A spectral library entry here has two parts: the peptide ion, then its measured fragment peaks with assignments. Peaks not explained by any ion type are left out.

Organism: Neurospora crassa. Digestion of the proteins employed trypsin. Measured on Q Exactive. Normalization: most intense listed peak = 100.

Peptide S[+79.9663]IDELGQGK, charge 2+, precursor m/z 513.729
BEGIN PEAKS
101.072 = 16 Imm-Q
102.056 = 19 Imm-E
129.103 = 74 y1-H2O
130.087 = 34 y1-NH3
147.113 = 31 y1
183.113 = 36 b2-H3PO4
186.124 = 16 y2-H2O
204.134 = 60 y2
253.095 = 29 a2
298.140 = 78 b3-H3PO4
299.172 = 19 int(LGQ)
314.182 = 14 y3-H2O
315.166 = 21 y3-NH3
332.192 = 11 y3
358.162 = 19 int(IDE)
372.190 = 22 y4-NH3
389.214 = 100 y4
427.181 = 23 b4-H3PO4
502.300 = 71 y5
613.332 = 24 y6-H2O
631.342 = 36 y6
729.351 = 13 y7-NH3
746.369 = 84 y7
END PEAKS
Assignment confidence: 99%

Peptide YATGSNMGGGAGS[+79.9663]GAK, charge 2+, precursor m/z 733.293
BEGIN PEAKS
101.108 = 12 Imm-K
129.102 = 83 y1-H2O
130.087 = 9 y1-NH3
136.076 = 100 Imm-Y
147.113 = 16 y1
159.077 = 16 int(TG)
173.092 = 9 int(AT)
207.113 = 70 a2
235.108 = 42 b2
259.105 = 7 int(GSN)
275.171 = 12 y3
336.156 = 7 b3
344.194 = 8 y4-H3PO4
360.153 = 6 int(TGSN)
401.215 = 24 y5-H3PO4
472.253 = 10 y6-H3PO4
529.272 = 18 y7-H3PO4
586.295 = 26 y8-H3PO4
643.317 = 90 y9-H3PO4
741.296 = 14 y9
774.359 = 25 y10-H3PO4
888.405 = 13 y11-H3PO4
975.436 = 10 y12-H3PO4
1032.459 = 18 y13-H3PO4
1133.498 = 11 y14-H3PO4
END PEAKS
Assignment confidence: 99%

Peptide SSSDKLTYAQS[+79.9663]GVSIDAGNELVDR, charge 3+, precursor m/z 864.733
BEGIN PEAKS
101.071 = 26 Imm-Q
136.076 = 34 Imm-Y
147.077 = 18 a2
175.072 = 22 b2
175.119 = 100 y1
226.119 = 29 int(GVS-H2O)
244.093 = 15 b3-H2O
244.129 = 15 int(GVS)
290.145 = 18 y2
389.214 = 16 y3
502.299 = 23 y4
600.303 = 16 b6-H2O
604.282 = 15 b12-H3PO4^2
618.308 = 28 b6
719.360 = 24 b7
745.389 = 16 y6
802.408 = 58 y7
873.442 = 81 y8
882.421 = 16 b8
953.456 = 19 b9
988.471 = 98 y9
1101.548 = 19 y10
1188.582 = 56 y11
END PEAKS
Assignment confidence: 99%